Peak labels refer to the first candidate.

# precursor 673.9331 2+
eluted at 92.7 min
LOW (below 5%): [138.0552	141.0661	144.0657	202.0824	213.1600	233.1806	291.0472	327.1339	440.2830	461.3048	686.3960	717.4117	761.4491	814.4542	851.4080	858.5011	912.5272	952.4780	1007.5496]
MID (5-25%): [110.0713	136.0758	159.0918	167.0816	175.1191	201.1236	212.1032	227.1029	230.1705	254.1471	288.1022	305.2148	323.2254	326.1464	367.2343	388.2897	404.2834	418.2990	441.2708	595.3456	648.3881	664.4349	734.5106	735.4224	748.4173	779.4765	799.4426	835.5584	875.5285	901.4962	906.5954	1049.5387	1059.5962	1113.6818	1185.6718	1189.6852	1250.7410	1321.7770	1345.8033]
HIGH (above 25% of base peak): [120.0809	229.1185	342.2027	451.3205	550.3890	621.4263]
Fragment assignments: 451.3205 = y1, 550.3890 = y2, 621.4263 = y3, 734.5106 = y4, 835.5584 = y5, 906.5954 = y6, 229.1185 = b2, 342.2027 = b3, 441.2708 = b4, 595.3456 = b6-18, 201.1236 = a2, 213.1600 = int IV, 305.2148 = intact tag
Top candidate: DLIVATIAVK(+304.21)
Est. probability: 99%
Close rivals: none
Matched intensity: 47%
Protein: Bifunctional purine biosynthesis protein ATIC (Atic, O35567)
Position in protein: 417-426
Neutral mass: 1345.852 Da
Stretches of unproven order: D1-L2

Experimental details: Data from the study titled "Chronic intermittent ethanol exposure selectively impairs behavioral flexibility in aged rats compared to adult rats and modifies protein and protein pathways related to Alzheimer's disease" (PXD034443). In terms of species, the sample is from Rattus norvegicus. Recorded for this sample: material: hippocampus; time: young adult (8 weeks old at start); tmt mix: ethanol gavage and water gavage rats; fraction: 4. The digestion used trypsin. Instrument of acquisition: Q Exactive HF.